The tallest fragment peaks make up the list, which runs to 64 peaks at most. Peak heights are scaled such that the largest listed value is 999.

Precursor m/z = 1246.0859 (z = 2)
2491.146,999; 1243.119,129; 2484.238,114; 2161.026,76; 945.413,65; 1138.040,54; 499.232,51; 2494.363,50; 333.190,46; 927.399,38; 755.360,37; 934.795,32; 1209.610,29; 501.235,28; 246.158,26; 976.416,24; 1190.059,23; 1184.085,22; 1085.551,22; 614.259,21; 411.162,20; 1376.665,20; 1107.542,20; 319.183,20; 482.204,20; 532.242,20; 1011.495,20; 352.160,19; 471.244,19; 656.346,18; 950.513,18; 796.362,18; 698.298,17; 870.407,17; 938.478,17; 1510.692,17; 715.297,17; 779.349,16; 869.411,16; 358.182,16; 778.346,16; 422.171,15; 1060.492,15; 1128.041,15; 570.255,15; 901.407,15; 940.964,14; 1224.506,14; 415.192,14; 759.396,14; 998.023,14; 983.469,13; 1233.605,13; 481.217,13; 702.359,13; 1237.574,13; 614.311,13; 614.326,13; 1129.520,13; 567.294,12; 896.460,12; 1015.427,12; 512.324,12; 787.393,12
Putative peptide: ESNPWTVMSSYNLINGTYTSAR
Chance of being right: 0.90
Molecular formula: C108H163N29O37S
Calculated monoisotopic mass: 2490.1485 Da
Mass error: +3.5 ppm
Matched intensity: 58%
Bonds covered: 10 of 21
Protein: Beta-glucosidase (SAMN05444388_104193, A0A1M5MJ24)
Protein positions: 269-290
Taxon: Flavobacterium johnsoniae
Annotated peaks: y2 at 246.158 | y3 at 333.190 | b5 at 614.259 | b6 at 715.297 | y7 at 755.360 | b7-18 at 796.362 | y8 at 869.411 | y8 iso1 at 870.407 | b8-18 at 927.399 | b8 at 945.413 | b9-17 at 1015.427 | y20-17^2 at 1129.520 | y20^2 at 1138.040 | y11 at 1209.610 | p-17^2 at 1237.574 | y19 at 2161.026 | p at 2491.146

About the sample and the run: Origin (species): Flavobacterium johnsoniae. The sample was digested using trypsin. These spectra were measured on timsTOF Pro.